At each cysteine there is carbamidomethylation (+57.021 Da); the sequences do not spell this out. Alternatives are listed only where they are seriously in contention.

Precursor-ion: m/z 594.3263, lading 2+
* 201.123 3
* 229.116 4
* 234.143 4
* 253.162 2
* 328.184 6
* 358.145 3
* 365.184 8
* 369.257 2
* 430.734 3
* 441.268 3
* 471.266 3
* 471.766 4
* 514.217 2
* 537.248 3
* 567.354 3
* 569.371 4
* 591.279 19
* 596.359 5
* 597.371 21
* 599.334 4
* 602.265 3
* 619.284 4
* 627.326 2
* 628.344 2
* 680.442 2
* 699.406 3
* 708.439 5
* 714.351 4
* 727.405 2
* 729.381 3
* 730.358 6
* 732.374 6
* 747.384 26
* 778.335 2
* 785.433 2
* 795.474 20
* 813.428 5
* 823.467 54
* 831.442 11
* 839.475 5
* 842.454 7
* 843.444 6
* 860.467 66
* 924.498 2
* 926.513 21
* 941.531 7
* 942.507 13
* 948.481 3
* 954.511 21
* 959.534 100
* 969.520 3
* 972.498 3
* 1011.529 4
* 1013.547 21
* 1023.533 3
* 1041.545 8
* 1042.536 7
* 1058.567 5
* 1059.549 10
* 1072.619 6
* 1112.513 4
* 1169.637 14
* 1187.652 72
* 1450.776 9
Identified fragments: 234.143 = y2 +SK, 365.184 = y3 +M, 591.279 = y5 +PE, 747.384 = y6 +R, 860.467 = y7 +L, 430.734 = y7^2, 959.534 = y8 +V, 1072.619 = y9 +I, 229.116 = b2 +DI, 328.184 = b3 +V, 441.268 = b4 +L, 597.371 = b5 +R, 823.467 = b7 +PE, 954.511 = b8 +M, 1041.545 = b9 +S, 729.381 = y6-H2O, 730.358 = y6-NH3, 842.454 = y7-H2O, 843.444 = y7-NH3, 941.531 = y8-H2O, 942.507 = y8-NH3, 471.266 = y8-H2O^2, 471.766 = y8-NH3^2, 1023.533 = b9-H2O, 201.123 = a2, 795.474 = a7, 926.513 = a8, 1013.547 = a9, 1187.652 = p, 358.145 = internal PEM
Peptide: DIVLRPEMSK (99%)
Formula: C51H90N14O16S; Calculated mass: 1186.6380 Da; Precursor mass error: +0.0 ppm; Cleavages seen: 8 of 9; Organism: Mus musculus; Residues whose order the peaks leave open: P6-E7

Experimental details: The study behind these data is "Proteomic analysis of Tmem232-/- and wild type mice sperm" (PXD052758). Organism of origin: Mus musculus. Recorded for this sample: material: sperm from caudal epididymis; time: 8 weeks old; multiplexed genotypes: Tmem232 knockout and wild type. Cleaved with trypsin. The experiment used timsTOF Pro as its mass spectrometer. Where isotope peaks gave a fragment's charge, it was converted to its singly charged m/z.